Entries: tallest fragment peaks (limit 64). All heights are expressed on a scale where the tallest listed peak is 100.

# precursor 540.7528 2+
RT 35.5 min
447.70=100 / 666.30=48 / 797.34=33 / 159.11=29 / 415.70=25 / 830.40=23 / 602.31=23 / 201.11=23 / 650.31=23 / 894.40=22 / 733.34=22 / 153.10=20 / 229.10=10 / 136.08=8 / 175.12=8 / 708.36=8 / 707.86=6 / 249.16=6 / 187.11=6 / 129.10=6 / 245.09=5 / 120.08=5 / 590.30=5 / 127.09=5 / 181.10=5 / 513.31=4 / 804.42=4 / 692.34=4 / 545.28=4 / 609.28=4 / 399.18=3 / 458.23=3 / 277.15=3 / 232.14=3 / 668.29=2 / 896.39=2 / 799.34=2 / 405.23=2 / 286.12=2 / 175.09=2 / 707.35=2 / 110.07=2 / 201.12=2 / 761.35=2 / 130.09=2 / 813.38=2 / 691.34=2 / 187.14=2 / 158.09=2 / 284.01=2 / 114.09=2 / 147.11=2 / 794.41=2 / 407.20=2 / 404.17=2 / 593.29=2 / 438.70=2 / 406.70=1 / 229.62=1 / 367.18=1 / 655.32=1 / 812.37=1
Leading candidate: SVPMGGM(+15.99)MVR
Match confidence: moderate, 65%
Lower-ranked matches: SVPM(+15.99)GGMMVR (very weak, 30%)
Same sequence; the site is what is uncertain.
From protein: Proteasome subunit beta type-6 (PSMB6, P28072)
Protein's organism: Homo sapiens
Labelled peaks (first sequence):
mz,ion
175.12,y1
405.23,y3
609.28,y5
666.30,y6
797.34,y7
399.18,y7^2
894.40,y8
447.70,y8^2
187.11,b2
158.09,y1-NH3
602.31,y6-CH4SO
733.34,y7-CH4SO
367.18,y7-CH4SO^2
830.40,y8-CH4SO
415.70,y8-CH4SO^2
159.11,a2
201.11,int. PM-CO
229.10,int. PM
286.12,int. PMG

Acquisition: Derived from Homo sapiens. The technique used to fragment the peptides was HCD.